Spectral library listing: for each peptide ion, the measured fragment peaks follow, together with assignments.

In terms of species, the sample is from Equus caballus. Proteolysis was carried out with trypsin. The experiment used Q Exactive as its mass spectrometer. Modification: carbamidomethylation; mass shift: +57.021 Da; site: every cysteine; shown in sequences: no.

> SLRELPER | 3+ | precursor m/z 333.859
100.989 10
102.056 18 immonium E
110.072 36
112.087 20 immonium R-NH3
115.087 12
116.071 10
120.081 22
128.107 13
129.103 23
130.087 15
136.076 37
146.060 43
147.113 11
158.093 10 y(1)-NH3
173.129 57 a(2)
175.119 97 y(1)
176.990 18
199.108 11 PE-CO internal
201.111 26 y(3)²⁺
207.114 15
227.104 12 PE internal
229.641 11
235.108 11
241.192 14
253.166 10
286.152 19 y(2)-H2O
286.182 71
303.178 18
304.162 37 y(2)
357.225 31 b(3)
371.241 23
384.188 11 y(3)-NH3
399.236 11 LRE internal
400.225 17 y(6)²⁺
401.215 100 y(3)
416.261 11
456.767 11 y(7)²⁺
458.273 41 a(4)
486.268 43 b(4)
571.358 12
Match confidence: 99%